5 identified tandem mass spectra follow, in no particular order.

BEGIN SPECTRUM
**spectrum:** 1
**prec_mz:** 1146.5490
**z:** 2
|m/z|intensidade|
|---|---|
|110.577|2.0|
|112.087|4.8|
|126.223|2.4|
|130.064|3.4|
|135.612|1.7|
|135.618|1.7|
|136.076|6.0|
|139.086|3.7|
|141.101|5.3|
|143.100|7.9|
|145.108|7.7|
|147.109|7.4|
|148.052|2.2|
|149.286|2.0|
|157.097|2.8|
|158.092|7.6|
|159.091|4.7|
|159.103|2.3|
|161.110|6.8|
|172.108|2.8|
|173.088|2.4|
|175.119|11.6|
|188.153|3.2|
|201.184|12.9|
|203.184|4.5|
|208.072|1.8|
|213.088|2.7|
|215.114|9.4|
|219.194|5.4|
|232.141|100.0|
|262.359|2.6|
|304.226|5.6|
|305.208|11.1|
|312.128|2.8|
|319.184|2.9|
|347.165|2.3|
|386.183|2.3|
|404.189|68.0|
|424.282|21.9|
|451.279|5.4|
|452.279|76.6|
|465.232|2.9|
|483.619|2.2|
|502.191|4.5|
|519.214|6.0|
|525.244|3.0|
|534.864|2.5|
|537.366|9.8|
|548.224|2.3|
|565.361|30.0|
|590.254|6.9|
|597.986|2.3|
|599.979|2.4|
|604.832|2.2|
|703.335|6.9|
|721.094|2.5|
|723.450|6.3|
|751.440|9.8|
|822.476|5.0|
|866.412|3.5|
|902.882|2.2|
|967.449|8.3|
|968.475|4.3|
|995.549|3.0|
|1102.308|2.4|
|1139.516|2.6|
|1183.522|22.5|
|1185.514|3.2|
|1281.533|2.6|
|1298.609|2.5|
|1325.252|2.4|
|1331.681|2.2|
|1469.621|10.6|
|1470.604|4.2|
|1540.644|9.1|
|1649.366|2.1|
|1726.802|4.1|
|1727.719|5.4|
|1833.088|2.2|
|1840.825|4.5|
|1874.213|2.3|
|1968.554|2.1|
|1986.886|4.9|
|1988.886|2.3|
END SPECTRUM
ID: [iTRAQ8plex]-FLWAGNDSETYLADGDGR via the M+1 peak
Estimated confidence: 95%
Lower-ranked matches: nothing close
Calculated mass: 2290.0809 Da; Order not fixed by the main ion series: G5-D7, S8-E9
Fragment ions: {"112.087": "imm. R-NH3", "136.076": "imm. Y", "158.092": "y(1)-NH3", "159.091": "imm. W", "175.119": "y(1)", "215.114": "y(2)-NH3", "232.141": "y(2)", "347.165": "y(3)", "386.183": "y(4)-H2O", "404.189": "y(4)", "424.282": "a(1)", "452.279": "b(1)", "502.191": "y(5)-NH3", "519.214": "y(5)", "537.366": "a(2)", "565.361": "b(2)", "590.254": "y(6)", "703.335": "y(7)", "723.450": "a(3)", "751.440": "b(3)", "822.476": "b(4)", "866.412": "y(8)", "967.449": "y(9)", "1183.522": "y(11)", "1281.533": "y(12)-NH3", "1469.621": "y(14)", "1540.644": "y(15)"}

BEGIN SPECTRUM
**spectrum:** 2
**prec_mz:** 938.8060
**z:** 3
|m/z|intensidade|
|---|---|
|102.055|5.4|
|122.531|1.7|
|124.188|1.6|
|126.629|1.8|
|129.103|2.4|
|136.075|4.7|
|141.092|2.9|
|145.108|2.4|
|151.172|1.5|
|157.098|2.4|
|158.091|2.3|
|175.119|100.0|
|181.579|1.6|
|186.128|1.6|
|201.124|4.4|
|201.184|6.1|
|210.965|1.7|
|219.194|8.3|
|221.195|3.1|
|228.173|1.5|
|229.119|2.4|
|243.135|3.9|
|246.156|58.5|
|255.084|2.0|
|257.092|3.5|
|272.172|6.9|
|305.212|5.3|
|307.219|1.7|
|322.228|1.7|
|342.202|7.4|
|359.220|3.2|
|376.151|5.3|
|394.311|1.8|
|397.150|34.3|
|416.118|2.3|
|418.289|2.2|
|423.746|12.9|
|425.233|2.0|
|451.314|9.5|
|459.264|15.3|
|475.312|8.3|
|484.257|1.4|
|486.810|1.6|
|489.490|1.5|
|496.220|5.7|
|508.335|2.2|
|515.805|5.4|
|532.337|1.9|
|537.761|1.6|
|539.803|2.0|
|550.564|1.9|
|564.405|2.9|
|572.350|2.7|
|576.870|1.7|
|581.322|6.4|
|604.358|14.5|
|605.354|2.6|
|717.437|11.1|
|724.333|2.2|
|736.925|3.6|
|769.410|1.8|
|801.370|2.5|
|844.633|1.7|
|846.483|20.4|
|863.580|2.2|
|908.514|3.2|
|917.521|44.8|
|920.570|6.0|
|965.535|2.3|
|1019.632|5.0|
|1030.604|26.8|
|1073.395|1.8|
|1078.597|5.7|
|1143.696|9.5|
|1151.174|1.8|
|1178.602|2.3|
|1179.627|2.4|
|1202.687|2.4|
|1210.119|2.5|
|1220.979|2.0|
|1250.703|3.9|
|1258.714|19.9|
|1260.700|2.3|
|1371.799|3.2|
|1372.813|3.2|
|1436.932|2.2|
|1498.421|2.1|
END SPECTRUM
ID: [iTRAQ8plex]-GIELEALLDLTNDELM[Oxidation]DLVC[Trioxidation]AR
Estimated confidence: 90%
Lower-ranked matches: nothing close
Calculated mass: 2813.3981 Da; Order not fixed by the main ion series: G1-I2, T11-M16, D17-L18
Fragment ions: {"102.055": "imm. E", "158.091": "y(1)-NH3", "175.119": "y(1)", "201.124": "LD-CO internal", "229.119": "LD internal", "243.135": "IE internal", "246.156": "y(2)", "305.212": "whole tag", "342.202": "LLD internal", "376.151": "LM[Oxidation]D internal", "397.150": "y(3)", "475.312": "b(2)", "496.220": "y(4)", "604.358": "b(3)", "717.437": "b(4)", "724.333": "y(6)", "846.483": "b(5)", "917.521": "b(6)", "1030.604": "b(7)", "1143.696": "b(8)", "1258.714": "b(9)", "1371.799": "b(10)", "1372.813": "b(10) M+1"}

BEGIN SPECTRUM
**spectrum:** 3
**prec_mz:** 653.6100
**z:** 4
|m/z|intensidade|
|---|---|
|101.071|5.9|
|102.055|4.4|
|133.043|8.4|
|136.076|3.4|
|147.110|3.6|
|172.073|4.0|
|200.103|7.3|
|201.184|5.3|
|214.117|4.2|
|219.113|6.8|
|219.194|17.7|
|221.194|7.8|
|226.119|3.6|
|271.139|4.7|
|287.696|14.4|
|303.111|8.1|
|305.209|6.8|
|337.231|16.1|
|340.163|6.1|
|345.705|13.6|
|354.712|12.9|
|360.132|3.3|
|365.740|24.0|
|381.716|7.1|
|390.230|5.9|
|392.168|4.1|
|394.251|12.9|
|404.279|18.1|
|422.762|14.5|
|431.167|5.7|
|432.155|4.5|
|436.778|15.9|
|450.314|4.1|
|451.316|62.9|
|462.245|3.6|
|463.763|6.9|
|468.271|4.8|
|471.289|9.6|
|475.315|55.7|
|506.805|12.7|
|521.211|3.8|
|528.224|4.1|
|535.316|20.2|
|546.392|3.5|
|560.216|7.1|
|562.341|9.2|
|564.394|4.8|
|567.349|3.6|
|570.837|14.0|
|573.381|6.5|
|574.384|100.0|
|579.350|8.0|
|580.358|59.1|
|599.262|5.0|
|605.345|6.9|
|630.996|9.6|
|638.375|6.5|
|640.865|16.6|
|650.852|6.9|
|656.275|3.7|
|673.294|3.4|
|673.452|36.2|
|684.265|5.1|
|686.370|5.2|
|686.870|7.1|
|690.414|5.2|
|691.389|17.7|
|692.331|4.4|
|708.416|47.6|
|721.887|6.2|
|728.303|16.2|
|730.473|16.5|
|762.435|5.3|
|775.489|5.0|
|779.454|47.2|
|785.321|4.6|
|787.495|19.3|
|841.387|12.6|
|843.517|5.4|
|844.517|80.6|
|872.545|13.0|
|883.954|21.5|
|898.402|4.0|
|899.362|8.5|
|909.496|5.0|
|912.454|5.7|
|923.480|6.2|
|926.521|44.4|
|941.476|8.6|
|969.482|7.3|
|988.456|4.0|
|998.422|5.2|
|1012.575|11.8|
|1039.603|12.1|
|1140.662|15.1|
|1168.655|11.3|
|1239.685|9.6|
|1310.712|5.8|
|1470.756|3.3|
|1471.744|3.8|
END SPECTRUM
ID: [iTRAQ8plex]-VAVVGGGPAGAC[Carbamidomethyl]AAEIFAQEK[iTRAQ8plex] via the M+1 peak
Estimated confidence: 99%
Lower-ranked matches: nothing close
Calculated mass: 2609.4097 Da; Order not fixed by the main ion series: P8-A11
Fragment ions: {"101.071": "imm. Q", "102.055": "imm. E", "133.043": "imm. C(cam)", "200.103": "AQ internal", "214.117": "VGG internal", "219.113": "FA internal", "226.119": "GPA internal", "271.139": "VGGG internal", "303.111": "AC[Carbamidomethyl]A internal", "305.209": "whole tag", "345.705": "y(3)-H2O²⁺", "354.712": "y(3)²⁺", "360.132": "AGAC[Carbamidomethyl] internal", "381.716": "y(4)-NH3²⁺", "390.230": "y(4)²⁺", "404.279": "b(1)", "432.155": "C[Carbamidomethyl]AAE internal", "451.316": "y(1)", "463.763": "y(5)²⁺", "475.315": "b(2)", "528.224": "PAGAC[Carbamidomethyl]A internal", "546.392": "a(3)", "574.384": "b(3)", "580.358": "y(2)", "673.452": "b(4)", "691.389": "y(3)-NH3", "708.416": "y(3)", "730.473": "b(5)", "779.454": "y(4)", "787.495": "b(6)", "844.517": "b(7)", "883.954": "y(14)²⁺", "909.496": "y(5)-NH3", "912.454": "y(15)²⁺", "926.521": "y(5)", "969.482": "y(17)²⁺", "1039.603": "y(6)", "1140.662": "b(11)", "1168.655": "y(7)", "1239.685": "y(8)", "1310.712": "y(9)", "1470.756": "y(10)"}

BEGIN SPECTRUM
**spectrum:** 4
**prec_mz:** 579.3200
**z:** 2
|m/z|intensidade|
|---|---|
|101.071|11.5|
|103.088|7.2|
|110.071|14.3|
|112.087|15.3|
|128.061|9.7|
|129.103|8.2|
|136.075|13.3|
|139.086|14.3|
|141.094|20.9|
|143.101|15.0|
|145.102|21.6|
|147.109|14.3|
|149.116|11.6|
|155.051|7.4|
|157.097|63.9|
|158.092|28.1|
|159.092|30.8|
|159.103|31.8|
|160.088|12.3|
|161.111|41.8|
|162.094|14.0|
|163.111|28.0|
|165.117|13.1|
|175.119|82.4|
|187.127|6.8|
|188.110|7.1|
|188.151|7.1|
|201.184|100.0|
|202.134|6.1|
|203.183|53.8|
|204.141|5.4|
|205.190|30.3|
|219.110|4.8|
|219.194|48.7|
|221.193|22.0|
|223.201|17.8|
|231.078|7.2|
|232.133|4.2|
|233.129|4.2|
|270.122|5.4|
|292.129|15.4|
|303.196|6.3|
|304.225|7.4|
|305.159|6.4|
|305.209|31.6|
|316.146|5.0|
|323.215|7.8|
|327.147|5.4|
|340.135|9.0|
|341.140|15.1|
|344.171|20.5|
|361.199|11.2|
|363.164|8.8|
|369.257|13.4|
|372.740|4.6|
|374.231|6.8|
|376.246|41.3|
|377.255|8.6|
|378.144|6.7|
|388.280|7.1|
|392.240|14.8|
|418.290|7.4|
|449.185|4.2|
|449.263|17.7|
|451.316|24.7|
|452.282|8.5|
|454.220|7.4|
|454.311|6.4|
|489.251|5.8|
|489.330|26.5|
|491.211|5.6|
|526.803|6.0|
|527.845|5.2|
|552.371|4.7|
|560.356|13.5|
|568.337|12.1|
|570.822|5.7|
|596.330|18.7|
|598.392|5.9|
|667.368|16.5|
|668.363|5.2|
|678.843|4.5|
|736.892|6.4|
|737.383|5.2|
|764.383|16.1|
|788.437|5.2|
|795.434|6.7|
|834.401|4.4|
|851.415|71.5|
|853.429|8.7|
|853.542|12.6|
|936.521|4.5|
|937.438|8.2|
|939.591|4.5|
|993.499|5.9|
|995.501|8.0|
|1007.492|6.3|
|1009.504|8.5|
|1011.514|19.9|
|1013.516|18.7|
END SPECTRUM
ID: [iTRAQ8plex]-SGFAQWR via the M+2 peak
Estimated confidence: 98%
Lower-ranked matches: nothing close
Calculated mass: 1154.6139 Da; Order not fixed by the main ion series: none
Fragment ions: {"101.071": "imm. Q", "112.087": "imm. R-NH3", "158.092": "y(1)-NH3", "159.092": "imm. W", "175.119": "y(1)", "305.209": "whole tag", "344.171": "y(2)-NH3", "361.199": "y(2)", "392.240": "b(1)", "449.263": "b(2)", "489.251": "y(3)", "568.337": "a(3)", "596.330": "b(3)", "667.368": "b(4)", "764.383": "y(6)", "795.434": "b(5)"}

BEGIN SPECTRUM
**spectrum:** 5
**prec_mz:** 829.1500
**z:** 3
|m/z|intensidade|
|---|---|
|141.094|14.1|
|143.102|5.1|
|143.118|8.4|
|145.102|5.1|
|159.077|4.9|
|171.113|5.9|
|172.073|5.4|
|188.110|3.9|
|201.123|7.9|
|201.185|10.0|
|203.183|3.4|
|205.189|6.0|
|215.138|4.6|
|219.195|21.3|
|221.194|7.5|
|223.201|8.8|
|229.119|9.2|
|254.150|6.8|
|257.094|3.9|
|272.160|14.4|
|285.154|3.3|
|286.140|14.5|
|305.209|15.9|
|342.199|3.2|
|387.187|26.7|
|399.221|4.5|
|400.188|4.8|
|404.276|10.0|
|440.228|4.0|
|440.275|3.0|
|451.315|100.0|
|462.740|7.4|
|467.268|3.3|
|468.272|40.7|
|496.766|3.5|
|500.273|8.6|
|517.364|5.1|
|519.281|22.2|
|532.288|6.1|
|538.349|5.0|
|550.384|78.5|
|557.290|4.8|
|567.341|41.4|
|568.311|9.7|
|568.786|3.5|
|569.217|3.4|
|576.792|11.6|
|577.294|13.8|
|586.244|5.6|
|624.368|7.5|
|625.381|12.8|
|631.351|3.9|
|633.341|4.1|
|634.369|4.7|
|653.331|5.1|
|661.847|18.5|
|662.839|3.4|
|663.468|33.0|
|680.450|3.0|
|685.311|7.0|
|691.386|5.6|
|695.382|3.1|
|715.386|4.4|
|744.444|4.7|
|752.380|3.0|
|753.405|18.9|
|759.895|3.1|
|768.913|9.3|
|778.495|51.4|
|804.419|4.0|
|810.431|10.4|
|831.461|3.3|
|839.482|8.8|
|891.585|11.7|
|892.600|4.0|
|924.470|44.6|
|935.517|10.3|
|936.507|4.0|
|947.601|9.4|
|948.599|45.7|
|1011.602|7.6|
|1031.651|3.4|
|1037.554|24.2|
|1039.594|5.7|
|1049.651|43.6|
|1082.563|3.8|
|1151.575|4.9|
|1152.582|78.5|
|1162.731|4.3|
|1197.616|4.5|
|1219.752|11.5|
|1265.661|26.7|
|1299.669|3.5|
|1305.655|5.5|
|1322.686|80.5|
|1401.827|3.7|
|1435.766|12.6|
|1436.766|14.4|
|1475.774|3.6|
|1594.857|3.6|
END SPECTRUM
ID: [iTRAQ8plex]-YVGEGNIDLGITGLDIVK[iTRAQ8plex] via the M+1 peak
Estimated confidence: 99%
Lower-ranked matches: nothing close
Calculated mass: 2483.4097 Da; Order not fixed by the main ion series: none
Fragment ions: {"143.118": "LG-CO internal", "159.077": "TG internal", "171.113": "LG internal", "172.073": "GN internal", "201.123": "ID-CO internal", "215.138": "IT internal", "229.119": "ID internal", "254.150": "GIT-H2O internal", "272.160": "GIT internal", "285.154": "GNI internal", "286.140": "VGE internal", "305.209": "whole tag", "342.199": "IDL internal", "387.187": "TGLD internal", "399.221": "IDLG internal", "440.275": "a(1)", "451.315": "y(1)", "468.272": "b(1)", "550.384": "y(2)", "567.341": "b(2)", "624.368": "b(3)", "663.468": "y(3)", "753.405": "b(4)", "778.495": "y(4)", "810.431": "b(5)", "891.585": "y(5)", "924.470": "b(6)", "948.599": "y(6)", "1037.554": "b(7)", "1049.651": "y(7)", "1152.582": "b(8)", "1162.731": "y(8)", "1219.752": "y(9)", "1265.661": "b(9)", "1305.655": "b(10)-NH3", "1322.686": "b(10)", "1435.766": "b(11)", "1436.766": "b(11) M+1"}

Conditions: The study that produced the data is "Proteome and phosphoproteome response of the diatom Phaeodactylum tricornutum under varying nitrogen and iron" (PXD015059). Species of origin: Phaeodactylum tricornutum. Digestion protease: trypsin. Spectra were acquired on LTQ Orbitrap Velos.